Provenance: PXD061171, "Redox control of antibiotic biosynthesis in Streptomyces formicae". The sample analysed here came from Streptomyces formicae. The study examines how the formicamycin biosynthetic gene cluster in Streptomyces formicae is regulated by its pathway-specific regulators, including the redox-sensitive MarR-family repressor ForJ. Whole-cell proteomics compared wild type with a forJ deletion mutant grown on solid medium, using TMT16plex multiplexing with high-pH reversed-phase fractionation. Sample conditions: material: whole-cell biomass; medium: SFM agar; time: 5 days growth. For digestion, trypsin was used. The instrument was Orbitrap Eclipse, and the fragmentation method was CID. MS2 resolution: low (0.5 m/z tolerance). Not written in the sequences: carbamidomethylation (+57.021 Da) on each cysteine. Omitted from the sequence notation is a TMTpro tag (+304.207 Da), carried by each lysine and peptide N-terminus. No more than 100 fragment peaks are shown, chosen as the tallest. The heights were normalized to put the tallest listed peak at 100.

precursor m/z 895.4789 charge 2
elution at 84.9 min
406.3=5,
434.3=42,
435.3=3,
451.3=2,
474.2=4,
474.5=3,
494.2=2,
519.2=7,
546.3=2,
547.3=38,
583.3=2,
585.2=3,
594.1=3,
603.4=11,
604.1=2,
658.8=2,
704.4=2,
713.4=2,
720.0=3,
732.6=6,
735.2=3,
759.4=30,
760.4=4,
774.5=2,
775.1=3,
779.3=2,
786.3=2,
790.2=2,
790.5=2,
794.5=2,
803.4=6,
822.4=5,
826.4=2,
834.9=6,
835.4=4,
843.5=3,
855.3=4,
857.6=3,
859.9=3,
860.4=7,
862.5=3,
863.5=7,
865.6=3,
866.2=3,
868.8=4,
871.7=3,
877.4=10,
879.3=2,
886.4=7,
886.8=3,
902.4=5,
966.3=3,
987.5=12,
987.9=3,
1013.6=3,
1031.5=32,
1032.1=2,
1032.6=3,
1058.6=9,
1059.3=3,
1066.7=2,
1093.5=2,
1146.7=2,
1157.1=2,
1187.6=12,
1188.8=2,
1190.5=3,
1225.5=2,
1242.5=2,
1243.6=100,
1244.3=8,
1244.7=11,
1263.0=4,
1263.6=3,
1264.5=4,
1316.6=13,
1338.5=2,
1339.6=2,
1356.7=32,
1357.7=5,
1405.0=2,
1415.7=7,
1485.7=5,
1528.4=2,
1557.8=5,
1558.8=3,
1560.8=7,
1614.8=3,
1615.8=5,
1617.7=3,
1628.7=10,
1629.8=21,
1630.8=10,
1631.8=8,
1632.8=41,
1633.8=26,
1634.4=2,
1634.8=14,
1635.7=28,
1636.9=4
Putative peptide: EIPDEVAEEVLSR
Chance of being right: 0.99
Mods: only the fixed ones; Chemical formula: C71[13C]7H129N17[15N]2O28; Calculated mass: 1788.9430 Da; Mass error: +0.1 ppm; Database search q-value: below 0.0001; Species: Streptomyces formicae; Neutral mass: 1788.943 Da; Order not shown by the fragments: P3-D4, L11-S12
Labelled peaks: 406.3 is a1; 434.3 is b1; 435.3 is b1 isotope; 547.3 is b2; 603.4 is y5; 759.4 is b4; 760.4 is b4 isotope; 803.4 is y7; 860.4 is a5; 902.4 is y8; 987.5 is b6; 1031.5 is y9; 1058.6 is b7; 1187.6 is b8; 1188.8 is b8 isotope; 1243.6 is y11; 1316.6 is b9; 1339.6 is y12-NH3; 1356.7 is y12; 1357.7 is y12 isotope; 1415.7 is b10; 1615.8 is b12